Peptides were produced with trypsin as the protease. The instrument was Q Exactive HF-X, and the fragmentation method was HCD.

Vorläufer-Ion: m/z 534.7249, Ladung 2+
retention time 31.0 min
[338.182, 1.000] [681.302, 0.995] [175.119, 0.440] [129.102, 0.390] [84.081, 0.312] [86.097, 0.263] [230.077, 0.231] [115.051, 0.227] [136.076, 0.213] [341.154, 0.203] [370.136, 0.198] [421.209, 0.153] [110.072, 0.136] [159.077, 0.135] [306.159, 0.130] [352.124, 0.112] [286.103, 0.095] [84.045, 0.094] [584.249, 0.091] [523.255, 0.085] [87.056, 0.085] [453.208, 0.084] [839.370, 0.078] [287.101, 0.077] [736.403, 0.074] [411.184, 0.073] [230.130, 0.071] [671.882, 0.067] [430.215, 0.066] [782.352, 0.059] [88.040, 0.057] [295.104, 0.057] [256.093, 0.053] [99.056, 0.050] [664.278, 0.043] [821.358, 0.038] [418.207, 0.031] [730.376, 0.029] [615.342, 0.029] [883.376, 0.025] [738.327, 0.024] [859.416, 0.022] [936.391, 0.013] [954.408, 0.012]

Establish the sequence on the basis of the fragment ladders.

Charge 2+ and m/z 534.7249 put the neutral mass of the precursor at 1067.435 Da.

Take water plus a proton (19.018) as the start and read the y series from the C-terminus:
y1 175.119: +156.101 = R
y2 338.182: +163.063 = Y
y3 453.208: +115.026 = D
y4 584.249: +131.041 = M
y5 681.302: +97.053 = P
y6 782.352: +101.050 = T
y7 839.370: +57.018 = G
y8 954.408: +115.038 = D
Interval from the last y ion to the full peptide (MH+): 114.03 = a gap consistent with N, or G + G

Reading the b ions from the N-terminus, with a proton (1.007) as the start:
b(n) 115.051: +114.044 = a gap consistent with N, or G + G
b(n) 230.077: +115.026 = D
b(n) 287.101: +57.024 = G

From these steps alone: <114.044>DGTPMDYR.

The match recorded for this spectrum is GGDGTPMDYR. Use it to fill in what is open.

Gap 114.044 -> GG (114.043)
Total: 1067.434 Da calculated, 1067.435 Da from the precursor.

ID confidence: 0.99
Ions assigned:
m/z 87.056: a2
m/z 88.040: imm. D
m/z 115.051: b2
m/z 136.076: imm. Y
m/z 159.077: int(GT)
m/z 175.119: y1
m/z 230.077: b3
m/z 287.101: b4
m/z 338.182: y2
m/z 341.154: y5^2
m/z 370.136: b5-H2O
m/z 411.184: y7-H2O^2
m/z 453.208: y3
m/z 584.249: y4
m/z 664.278: y5-NH3
m/z 681.302: y5
m/z 782.352: y6
m/z 821.358: y7-H2O
m/z 839.370: y7
m/z 936.391: y8-H2O
m/z 954.408: y8